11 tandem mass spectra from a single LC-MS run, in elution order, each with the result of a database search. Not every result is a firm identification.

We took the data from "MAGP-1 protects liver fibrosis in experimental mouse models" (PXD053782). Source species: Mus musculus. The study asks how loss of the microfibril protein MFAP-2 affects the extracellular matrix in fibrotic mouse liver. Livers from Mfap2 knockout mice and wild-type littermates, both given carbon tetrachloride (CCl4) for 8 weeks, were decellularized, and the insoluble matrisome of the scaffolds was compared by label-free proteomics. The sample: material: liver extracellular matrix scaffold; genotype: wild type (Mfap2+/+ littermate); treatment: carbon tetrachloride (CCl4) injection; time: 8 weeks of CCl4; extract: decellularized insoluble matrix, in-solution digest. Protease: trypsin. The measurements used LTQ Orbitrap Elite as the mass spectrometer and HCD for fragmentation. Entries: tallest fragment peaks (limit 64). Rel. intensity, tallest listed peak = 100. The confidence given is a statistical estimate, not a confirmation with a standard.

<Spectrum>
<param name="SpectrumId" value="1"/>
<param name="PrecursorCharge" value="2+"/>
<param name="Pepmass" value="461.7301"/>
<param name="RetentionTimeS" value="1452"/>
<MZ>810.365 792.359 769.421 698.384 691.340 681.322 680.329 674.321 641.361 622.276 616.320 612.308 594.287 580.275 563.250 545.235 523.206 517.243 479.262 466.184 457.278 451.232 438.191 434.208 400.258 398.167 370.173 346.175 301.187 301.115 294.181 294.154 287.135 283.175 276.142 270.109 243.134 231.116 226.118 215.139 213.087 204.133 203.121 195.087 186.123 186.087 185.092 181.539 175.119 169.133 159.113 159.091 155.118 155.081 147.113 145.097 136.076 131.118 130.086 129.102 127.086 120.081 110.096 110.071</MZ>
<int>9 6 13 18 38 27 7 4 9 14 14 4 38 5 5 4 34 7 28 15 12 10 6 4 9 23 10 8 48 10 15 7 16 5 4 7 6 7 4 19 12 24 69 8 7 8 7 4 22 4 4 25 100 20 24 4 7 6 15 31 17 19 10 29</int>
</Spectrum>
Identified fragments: 110.071 (immonium H), 129.102 (y1-H2O), 130.086 (y1-NH3), 147.113 (y1), 159.091 (immonium W), 186.123 (y2-H2O), 204.133 (y2), 283.175 (y3-H2O), 301.187 (y3), 400.258 (y4), 438.191 (a3), 457.278 (y5), 466.184 (b3), 523.206 (b4), 622.276 (b5)
Suggested sequence: [Formyl]-NWHGVPGK (85%)
Formula: C42H59N13O11
Calculated monoisotopic mass: 921.4457 Da
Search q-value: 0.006
Observed mass: 921.446 Da

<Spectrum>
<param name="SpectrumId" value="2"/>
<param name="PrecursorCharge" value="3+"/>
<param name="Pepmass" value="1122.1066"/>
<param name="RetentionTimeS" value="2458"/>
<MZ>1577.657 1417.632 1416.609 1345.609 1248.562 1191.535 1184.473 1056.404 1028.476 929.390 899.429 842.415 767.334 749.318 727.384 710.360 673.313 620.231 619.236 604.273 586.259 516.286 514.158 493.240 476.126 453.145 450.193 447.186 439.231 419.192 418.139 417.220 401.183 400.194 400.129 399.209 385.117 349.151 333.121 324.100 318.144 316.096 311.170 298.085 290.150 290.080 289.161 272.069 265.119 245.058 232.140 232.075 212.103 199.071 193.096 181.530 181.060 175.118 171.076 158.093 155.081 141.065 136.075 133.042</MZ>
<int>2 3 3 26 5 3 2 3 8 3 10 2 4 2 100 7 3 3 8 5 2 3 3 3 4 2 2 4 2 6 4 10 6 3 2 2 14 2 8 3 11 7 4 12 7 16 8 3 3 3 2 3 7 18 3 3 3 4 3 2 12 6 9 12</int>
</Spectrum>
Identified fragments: 133.042 (immonium C(cam)), 136.075 (immonium Y), 155.081 (PG internal), 158.093 (y1-NH3), 175.118 (y1), 212.103 (PN internal), 232.075 (AC[Carbamidomethyl] internal), 232.140 (y2), 245.058 (b2), 265.119 (YT internal), 272.069 (C[Carbamidomethyl]E-H2O internal), 289.161 (y3), 290.080 (C[Carbamidomethyl]E internal), 298.085 (b3-H2O), 311.170 (PNV internal), 316.096 (b3), 318.144 (PGY internal), 324.100 (YC[Carbamidomethyl] internal), 333.121 (TAC[Carbamidomethyl] internal), 349.151 (GQY internal), 399.209 (y4-H2O), 400.129 (C[Carbamidomethyl]EQ-H2O internal), 400.194 (y4-NH3), 417.220 (y4), 418.139 (C[Carbamidomethyl]EQ internal), 419.192 (PGYT internal), 439.231 (PNVQ internal), 447.186 (EPGY internal), 453.145 (YC[Carbamidomethyl]E internal), 476.126 (b4), 516.286 (y5), 604.273 (PGYTGQ internal), 619.236 (PGYEGD internal), 673.313 (y13^2), 710.360 (y7-NH3), 727.384 (y7), 842.415 (y8), 899.429 (y9), 1028.476 (y10), 1191.535 (y11), 1248.562 (y12), 1345.609 (y13)
Suggested sequence: C[Pyro-carbamidomethyl]TAC[Carbamidomethyl]EPGYTGQYC[Carbamidomethyl]EQC[Carbamidomethyl]APGYEGDPNVQGGR (75%)
Observed mass: 3363.298 Da

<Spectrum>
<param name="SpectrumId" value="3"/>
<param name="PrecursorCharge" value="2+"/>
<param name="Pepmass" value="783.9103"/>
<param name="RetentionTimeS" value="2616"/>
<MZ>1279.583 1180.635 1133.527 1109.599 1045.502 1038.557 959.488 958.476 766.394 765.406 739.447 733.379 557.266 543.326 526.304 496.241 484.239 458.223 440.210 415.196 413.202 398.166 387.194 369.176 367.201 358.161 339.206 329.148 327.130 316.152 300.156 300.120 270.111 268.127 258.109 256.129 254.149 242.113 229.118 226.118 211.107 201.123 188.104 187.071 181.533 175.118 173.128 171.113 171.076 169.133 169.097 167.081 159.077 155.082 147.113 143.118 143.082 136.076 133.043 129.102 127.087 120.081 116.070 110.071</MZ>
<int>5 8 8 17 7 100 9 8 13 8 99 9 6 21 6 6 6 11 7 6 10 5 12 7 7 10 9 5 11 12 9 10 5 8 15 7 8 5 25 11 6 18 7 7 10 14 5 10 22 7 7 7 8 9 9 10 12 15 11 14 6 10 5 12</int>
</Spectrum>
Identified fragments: 143.082 (AA internal), 159.077 (b2), 169.097 (AP internal), 173.128 (SL-CO internal), 175.118 (y1), 187.071 (DA internal), 201.123 (SL internal), 229.118 (LD internal), 254.149 (b3-H2O), 256.129 (APS internal), 258.109 (DAA internal), 300.120 (PSD internal), 300.156 (LDA internal), 316.152 (SLD internal), 369.176 (b4-H2O), 387.194 (b4), 440.210 (b5-H2O), 458.223 (b5), 496.241 (PSDPV internal), 526.304 (y5-NH3), 543.326 (y5), 739.447 (y7), 1038.557 (y10), 1109.599 (y11), 1180.635 (y12)
Suggested sequence: ASLDAAPSDPVPASLR (90%)
Formula: C67H111N19O24
Calculated monoisotopic mass: 1565.8049 Da
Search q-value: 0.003
Observed mass: 1565.806 Da
Cleavage: one end was not made by the enzyme

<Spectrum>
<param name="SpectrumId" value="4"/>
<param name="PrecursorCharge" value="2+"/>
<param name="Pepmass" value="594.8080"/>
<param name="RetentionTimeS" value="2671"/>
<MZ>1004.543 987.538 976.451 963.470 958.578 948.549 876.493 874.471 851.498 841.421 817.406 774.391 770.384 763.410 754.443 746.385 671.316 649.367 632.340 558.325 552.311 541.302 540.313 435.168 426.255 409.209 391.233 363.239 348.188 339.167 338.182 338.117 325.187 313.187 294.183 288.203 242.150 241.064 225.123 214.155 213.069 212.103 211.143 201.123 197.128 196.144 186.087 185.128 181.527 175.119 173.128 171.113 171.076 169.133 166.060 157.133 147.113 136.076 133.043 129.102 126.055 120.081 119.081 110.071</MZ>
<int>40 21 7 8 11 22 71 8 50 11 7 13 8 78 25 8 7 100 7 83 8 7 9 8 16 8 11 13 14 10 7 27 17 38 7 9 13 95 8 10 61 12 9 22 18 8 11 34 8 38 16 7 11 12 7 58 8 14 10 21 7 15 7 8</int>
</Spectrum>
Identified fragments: 129.102 (y1-H2O), 147.113 (y1), 213.069 (a2), 241.064 (b2), 294.183 (PPV internal), 325.187 (PLN internal), 338.117 (b3), 348.188 (y3), 391.233 (PPPV internal), 426.255 (y8^2), 435.168 (b4), 540.313 (y5-H2O), 541.302 (y5-NH3), 558.325 (y5), 754.443 (y7), 841.421 (b8), 851.498 (y8), 948.549 (y9)
Suggested sequence: C[Pyro-carbamidomethyl]PPPPVPLNSK (75%)
Observed mass: 1187.601 Da

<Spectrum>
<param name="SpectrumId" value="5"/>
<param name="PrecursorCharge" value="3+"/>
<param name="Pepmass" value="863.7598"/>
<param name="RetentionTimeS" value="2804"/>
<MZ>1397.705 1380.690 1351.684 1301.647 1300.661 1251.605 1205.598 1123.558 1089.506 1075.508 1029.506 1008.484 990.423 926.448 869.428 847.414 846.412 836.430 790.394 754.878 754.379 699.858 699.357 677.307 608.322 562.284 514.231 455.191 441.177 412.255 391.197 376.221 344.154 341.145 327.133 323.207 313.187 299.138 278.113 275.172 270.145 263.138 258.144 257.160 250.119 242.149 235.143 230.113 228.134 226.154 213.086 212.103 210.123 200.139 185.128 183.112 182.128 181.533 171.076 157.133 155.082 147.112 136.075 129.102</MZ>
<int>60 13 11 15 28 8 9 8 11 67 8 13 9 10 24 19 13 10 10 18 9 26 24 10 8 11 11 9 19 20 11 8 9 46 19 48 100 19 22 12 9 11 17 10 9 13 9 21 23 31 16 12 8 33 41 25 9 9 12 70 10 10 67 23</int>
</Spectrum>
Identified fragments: 129.102 (y1-H2O), 136.075 (immonium Y), 147.112 (y1), 155.082 (PG internal), 157.133 (a2), 185.128 (b2), 200.139 (QV-CO internal), 212.103 (NP internal), 213.086 (PD internal), 226.154 (PK internal), 228.134 (QV internal), 230.113 (TQ internal), 235.143 (VY-CO internal), 242.149 (IQ internal), 250.119 (YN-CO internal), 257.160 (y2-H2O), 258.144 (y2-NH3), 263.138 (VY internal), 275.172 (y2), 278.113 (YN internal), 299.138 (YY-CO internal), 313.187 (b3), 323.207 (PPK internal), 327.133 (YY internal), 341.145 (PDQ internal), 376.221 (y3), 391.197 (QVY internal), 412.255 (b4), 441.177 (YYN internal), 455.191 (NPDQ internal), 514.231 (PGMID internal), 562.284 (y5), 608.322 (PPKPGM internal), 677.307 (y6), 699.357 (y13^2), 699.858 (y13^2+i), 754.379 (y14-H2O^2), 754.878 (y14-NH3^2), 790.394 (y7), 869.428 (y16^2), 926.448 (y17^2), 1075.508 (y10), 1089.506 (y19^2), 1300.661 (y12), 1380.690 (y13-NH3), 1397.705 (y13)
Suggested sequence: AIQVYYNPDQPPKPGMIDS[Formyl]ATQK (85%)
Formula: C115H177N29O37S
Calculated monoisotopic mass: 2588.2581 Da
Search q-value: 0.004
Observed mass: 2588.258 Da

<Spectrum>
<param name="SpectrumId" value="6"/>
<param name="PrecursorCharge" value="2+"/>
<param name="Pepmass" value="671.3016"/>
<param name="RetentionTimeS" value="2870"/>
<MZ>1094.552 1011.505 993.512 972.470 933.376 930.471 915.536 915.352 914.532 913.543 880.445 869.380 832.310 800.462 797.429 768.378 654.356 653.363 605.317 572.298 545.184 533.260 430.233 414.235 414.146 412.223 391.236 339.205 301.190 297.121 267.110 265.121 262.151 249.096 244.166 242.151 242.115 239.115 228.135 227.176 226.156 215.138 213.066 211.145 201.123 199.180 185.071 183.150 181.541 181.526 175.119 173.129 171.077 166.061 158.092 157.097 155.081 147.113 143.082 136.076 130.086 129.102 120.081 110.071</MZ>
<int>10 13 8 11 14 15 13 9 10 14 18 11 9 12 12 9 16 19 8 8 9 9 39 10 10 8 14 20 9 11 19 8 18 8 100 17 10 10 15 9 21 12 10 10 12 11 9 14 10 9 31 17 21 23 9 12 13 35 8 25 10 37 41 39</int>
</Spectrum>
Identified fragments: 110.071 (immonium H), 120.081 (immonium F), 129.102 (y1-H2O), 130.086 (y1-NH3), 147.113 (y1), 166.061 (b1), 226.156 (y2-H2O), 239.115 (a2), 244.166 (y2), 249.096 (b2-H2O), 267.110 (b2), 391.236 (y3), 414.146 (b3), 545.184 (b4), 797.429 (y7), 832.310 (b7-H2O), 933.376 (b8-H2O), 1011.505 (y9-CH4SO)
Suggested sequence: [Formyl]-HTM[Oxidation]MFSATFPK (80%); or [Formyl]-HTMM[Oxidation]FSATFPK (5%)
Observed mass: 1340.589 Da

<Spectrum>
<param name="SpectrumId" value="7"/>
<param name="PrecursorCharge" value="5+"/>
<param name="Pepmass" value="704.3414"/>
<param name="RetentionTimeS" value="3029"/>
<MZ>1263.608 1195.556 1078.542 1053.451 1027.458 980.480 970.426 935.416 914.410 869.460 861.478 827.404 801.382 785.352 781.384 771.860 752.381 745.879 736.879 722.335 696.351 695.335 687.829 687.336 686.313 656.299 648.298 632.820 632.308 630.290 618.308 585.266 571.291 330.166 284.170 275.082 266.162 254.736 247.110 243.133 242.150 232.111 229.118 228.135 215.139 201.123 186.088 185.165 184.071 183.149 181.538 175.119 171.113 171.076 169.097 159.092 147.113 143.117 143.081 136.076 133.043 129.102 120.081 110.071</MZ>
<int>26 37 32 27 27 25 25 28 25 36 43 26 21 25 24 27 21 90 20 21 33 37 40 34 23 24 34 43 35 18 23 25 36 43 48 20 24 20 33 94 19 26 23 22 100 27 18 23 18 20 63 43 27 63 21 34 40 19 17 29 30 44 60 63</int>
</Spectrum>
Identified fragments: 110.071 (immonium H), 129.102 (y1-H2O), 133.043 (immonium C(cam)), 143.117 (VA-CO internal), 147.113 (y1), 159.092 (immonium W), 171.113 (VA internal), 186.088 (GQ internal), 201.123 (VT internal), 215.139 (a2), 228.135 (LN internal), 229.118 (LD internal), 243.133 (b2), 266.162 (y2-H2O), 275.082 (NC[Carbamidomethyl] internal), 284.170 (y2), 330.166 (b3), 571.291 (y4), 632.308 (y11^2), 648.298 (b13-H2O^2), 687.336 (y12-H2O^2), 687.829 (y12-NH3^2), 696.351 (y12^2), 736.879 (y13-H2O^2), 745.879 (y13^2), 781.384 (y6-NH3), 827.404 (b8), 869.460 (y7), 980.480 (y17-NH3^2), 1027.458 (b10), 1263.608 (y11)
Suggested sequence: IESSSSHVAEGQTLDLNC[Carbamidomethyl]VVQGQ[Deamidated]AHAQVTWHK (45%); or IESSSSHVAEGQTLDLNC[Carbamidomethyl]VVQGQAHAQ[Deamidated]VTWHK (20%)
Observed mass: 3516.671 Da

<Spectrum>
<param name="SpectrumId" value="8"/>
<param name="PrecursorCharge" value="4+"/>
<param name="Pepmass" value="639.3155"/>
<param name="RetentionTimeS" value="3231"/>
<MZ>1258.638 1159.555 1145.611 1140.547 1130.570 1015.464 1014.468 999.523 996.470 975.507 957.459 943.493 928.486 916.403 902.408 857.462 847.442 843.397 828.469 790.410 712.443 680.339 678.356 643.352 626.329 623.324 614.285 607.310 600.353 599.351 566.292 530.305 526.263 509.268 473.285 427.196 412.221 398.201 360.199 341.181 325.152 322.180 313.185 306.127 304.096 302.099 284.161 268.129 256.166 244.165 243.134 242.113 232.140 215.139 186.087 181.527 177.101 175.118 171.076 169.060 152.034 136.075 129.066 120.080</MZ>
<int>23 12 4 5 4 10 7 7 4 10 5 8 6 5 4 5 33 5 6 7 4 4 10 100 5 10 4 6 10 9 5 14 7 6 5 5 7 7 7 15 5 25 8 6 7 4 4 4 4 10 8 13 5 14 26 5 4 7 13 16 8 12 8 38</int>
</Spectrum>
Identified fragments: 120.080 (immonium F), 129.066 (GA internal), 136.075 (immonium Y), 169.060 (b2-NH3), 171.076 (P[Oxidation]G internal), 175.118 (y1), 186.087 (b2), 232.140 (y2), 242.113 (QP[Oxidation] internal), 268.129 (GPP[Oxidation] internal), 284.161 (P[Oxidation]GL internal), 322.180 (y6^2), 325.152 (GPP[Oxidation]G internal), 341.181 (P[Oxidation]GAV internal), 360.199 (y3), 398.201 (P[Oxidation]GAVG internal), 412.221 (P[Oxidation]GLQ internal), 427.196 (b5), 473.285 (y4), 526.263 (b6), 530.305 (y5), 566.292 (PP[Oxidation]GLQG internal), 626.329 (y6-NH3), 643.352 (y6), 678.356 (y13^2), 680.339 (b8), 790.410 (y7), 847.442 (y8), 975.507 (y9), 1145.611 (y11), 1258.638 (y12)
Suggested sequence: GQP[Oxidation]GAVGPQGYNGPP[Oxidation]GLQGFP[Oxidation]GLQGR (70%)
Observed mass: 2553.233 Da

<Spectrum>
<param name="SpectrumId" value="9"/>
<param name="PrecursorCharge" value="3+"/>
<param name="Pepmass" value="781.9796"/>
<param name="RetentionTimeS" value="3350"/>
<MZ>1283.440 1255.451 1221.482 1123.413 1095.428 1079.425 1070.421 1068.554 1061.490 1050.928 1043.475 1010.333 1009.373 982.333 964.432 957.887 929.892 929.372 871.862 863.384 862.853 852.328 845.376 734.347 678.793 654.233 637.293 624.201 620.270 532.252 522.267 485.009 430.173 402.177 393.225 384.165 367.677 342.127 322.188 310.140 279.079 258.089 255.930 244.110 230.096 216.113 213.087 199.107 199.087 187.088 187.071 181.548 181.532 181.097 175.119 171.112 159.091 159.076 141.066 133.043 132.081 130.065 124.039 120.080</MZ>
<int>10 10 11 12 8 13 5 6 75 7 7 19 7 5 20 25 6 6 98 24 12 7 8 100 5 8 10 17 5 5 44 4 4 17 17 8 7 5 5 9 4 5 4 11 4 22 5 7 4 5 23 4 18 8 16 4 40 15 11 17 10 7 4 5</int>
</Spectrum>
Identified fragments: 120.080 (immonium F), 133.043 (immonium C(cam)), 159.076 (a2), 159.091 (immonium W), 171.112 (PT-CO internal), 175.119 (y1), 181.097 (PT-H2O internal), 187.071 (b2), 199.107 (PT internal), 213.087 (DP internal), 216.113 (GW-CO internal), 230.096 (PC[Carbamidomethyl]-CO internal), 244.110 (GW internal), 258.089 (PC[Carbamidomethyl] internal), 322.188 (y2), 342.127 (EPD internal), 367.677 (y6^2), 393.225 (y3), 402.177 (a4), 430.173 (b4), 522.267 (y4), 620.270 (y5-NH3), 637.293 (y5), 734.347 (y6), 845.376 (y7-H2O), 862.853 (y14-H2O^2), 863.384 (y7), 871.862 (y14^2), 929.372 (y15^2), 957.887 (y16^2), 964.432 (y8), 982.333 (a9), 1010.333 (b9), 1043.475 (y9-H2O), 1050.928 (y17^2), 1061.490 (y9), 1070.421 (y18-H2O^2), 1079.425 (y18^2), 1123.413 (b10), 1255.451 (a11), 1283.440 (b11)
Suggested sequence: GEGWGDPC[Carbamidomethyl]ELC[Carbamidomethyl]PTEPDEAFR and a sodium ion in place of a proton (+21.982 Da), position not fixed by the fragments (90%)
Observed mass: 2342.917 Da

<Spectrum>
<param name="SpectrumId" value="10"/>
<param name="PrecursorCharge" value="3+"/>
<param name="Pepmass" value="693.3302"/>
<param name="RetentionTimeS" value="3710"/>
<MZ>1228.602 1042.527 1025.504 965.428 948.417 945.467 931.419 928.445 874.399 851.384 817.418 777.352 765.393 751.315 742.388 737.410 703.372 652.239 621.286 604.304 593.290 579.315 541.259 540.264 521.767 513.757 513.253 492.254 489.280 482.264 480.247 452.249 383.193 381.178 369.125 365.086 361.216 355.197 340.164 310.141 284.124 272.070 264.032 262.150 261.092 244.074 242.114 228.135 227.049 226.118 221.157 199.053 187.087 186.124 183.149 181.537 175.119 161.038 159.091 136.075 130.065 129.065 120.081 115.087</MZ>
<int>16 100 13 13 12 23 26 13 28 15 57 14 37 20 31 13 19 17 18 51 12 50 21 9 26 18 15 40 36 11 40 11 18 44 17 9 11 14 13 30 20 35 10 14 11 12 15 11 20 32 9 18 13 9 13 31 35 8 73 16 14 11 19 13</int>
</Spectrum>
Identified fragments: 159.091 (immonium W), 175.119 (y1), 226.118 (PQ internal), 228.135 (QV internal), 244.074 (a2), 262.150 (y2), 272.070 (b2), 284.124 (PDA internal), 310.141 (PPD internal), 340.164 (PQN internal), 361.216 (y3), 369.125 (b3), 381.178 (PPDA internal), 383.193 (PDAV internal), 480.247 (PPDAV internal), 482.264 (PDAVV internal), 489.280 (y4), 513.253 (y9-NH3^2), 513.757 (y9-NH3^2+i), 521.767 (y9^2), 579.315 (PPDAVV internal), 604.304 (y5), 652.239 (b6), 703.372 (y6), 751.315 (b7), 817.418 (y7), 928.445 (y8-NH3), 945.467 (y8), 1025.504 (y9-NH3), 1042.527 (y9), 1228.602 (y10)
Suggested sequence: C[Carbamidomethyl]Q[Ammonia-loss]PPDAVVWPQNVDQVSR (75%)
Observed mass: 2076.969 Da

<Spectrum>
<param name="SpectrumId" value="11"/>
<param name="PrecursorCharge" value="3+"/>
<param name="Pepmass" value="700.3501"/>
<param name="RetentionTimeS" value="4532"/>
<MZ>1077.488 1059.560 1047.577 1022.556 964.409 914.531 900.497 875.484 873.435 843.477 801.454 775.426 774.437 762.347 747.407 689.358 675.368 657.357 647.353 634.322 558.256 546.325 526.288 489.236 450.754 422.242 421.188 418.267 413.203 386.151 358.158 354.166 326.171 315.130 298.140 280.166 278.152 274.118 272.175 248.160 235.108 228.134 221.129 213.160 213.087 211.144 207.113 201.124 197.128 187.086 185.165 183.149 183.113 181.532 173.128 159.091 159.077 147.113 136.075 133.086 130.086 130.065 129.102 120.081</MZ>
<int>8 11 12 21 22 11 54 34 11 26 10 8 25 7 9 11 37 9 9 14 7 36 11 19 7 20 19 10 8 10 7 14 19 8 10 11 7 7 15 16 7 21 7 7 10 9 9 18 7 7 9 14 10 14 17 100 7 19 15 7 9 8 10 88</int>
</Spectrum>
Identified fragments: 120.081 (immonium F), 129.102 (y1-H2O), 130.086 (y1-NH3), 136.075 (immonium Y), 147.113 (y1), 173.128 (a2), 183.113 (b2-H2O), 183.149 (PL-CO internal), 201.124 (b2), 211.144 (PL internal), 213.087 (DP internal), 248.160 (y2), 298.140 (b3-H2O), 315.130 (EGAG internal), 326.171 (DPL internal), 413.203 (b4), 418.267 (y4), 421.188 (C[Carbamidomethyl]IF internal), 489.236 (DPLY internal), 526.288 (b5), 546.325 (y6), 657.357 (y7-H2O), 675.368 (y7), 689.358 (b6), 762.347 (PLYDC[Carbamidomethyl]I internal), 774.437 (y8), 875.484 (y9), 964.409 (b8), 1022.556 (y10), 1077.488 (b9)
Suggested sequence: LSDPLYDC[Carbamidomethyl]IFTVEGAGLTK (99%)
Formula: C94H147N21O31S
Calculated monoisotopic mass: 2098.0293 Da
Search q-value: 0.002
Observed mass: 2098.028 Da
Cleavage: one end was not made by the enzyme